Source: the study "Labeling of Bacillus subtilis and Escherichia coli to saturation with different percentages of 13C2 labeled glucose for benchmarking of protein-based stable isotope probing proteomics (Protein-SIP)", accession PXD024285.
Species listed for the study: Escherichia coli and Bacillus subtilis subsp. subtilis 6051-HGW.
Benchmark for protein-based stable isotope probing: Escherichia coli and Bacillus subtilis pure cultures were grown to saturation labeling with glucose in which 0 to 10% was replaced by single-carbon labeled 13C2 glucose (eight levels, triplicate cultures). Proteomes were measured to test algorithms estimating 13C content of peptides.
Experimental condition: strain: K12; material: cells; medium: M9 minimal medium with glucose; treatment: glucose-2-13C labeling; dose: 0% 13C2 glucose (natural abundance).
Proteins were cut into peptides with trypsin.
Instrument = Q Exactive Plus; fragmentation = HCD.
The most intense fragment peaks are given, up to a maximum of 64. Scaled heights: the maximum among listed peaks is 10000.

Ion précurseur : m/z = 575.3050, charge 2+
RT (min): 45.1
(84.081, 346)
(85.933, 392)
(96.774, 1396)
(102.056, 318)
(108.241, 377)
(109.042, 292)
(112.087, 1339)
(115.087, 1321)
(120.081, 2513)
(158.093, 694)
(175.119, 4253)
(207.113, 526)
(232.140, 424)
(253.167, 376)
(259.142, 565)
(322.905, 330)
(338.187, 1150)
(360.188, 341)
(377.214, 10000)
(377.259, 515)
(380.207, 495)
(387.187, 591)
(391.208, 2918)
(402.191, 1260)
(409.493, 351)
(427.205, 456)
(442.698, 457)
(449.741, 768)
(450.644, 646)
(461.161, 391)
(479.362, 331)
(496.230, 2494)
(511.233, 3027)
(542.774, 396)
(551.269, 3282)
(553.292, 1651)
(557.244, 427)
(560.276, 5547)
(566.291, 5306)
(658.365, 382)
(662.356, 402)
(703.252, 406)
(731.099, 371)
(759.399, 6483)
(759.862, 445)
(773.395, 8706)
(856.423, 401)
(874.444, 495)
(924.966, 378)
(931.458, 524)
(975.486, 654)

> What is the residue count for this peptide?
Residues: 10.

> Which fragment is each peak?
- 175.119: y1 +R
- 377.214: y3 +TT
- 662.356: y6 +VAD
- 759.399: y7 +P
- 380.207: y7^2
- 391.208: b3 +FSR
- 658.365: b6 +PVA
- 773.395: b7 +D
- 874.444: b8 +T
- 975.486: b9 +T
- 158.093: y1-17
- 259.142: y2-17
- 360.188: y3-17
- 449.741: y8-17^2
- 856.423: b8-18
- 207.113: a2
- 566.291: prec-18^2
- 387.187: int. VADT
- 112.087: imm. R-17
- 120.081: imm. F

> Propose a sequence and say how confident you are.
FSRPVADTTR (confidence 99%)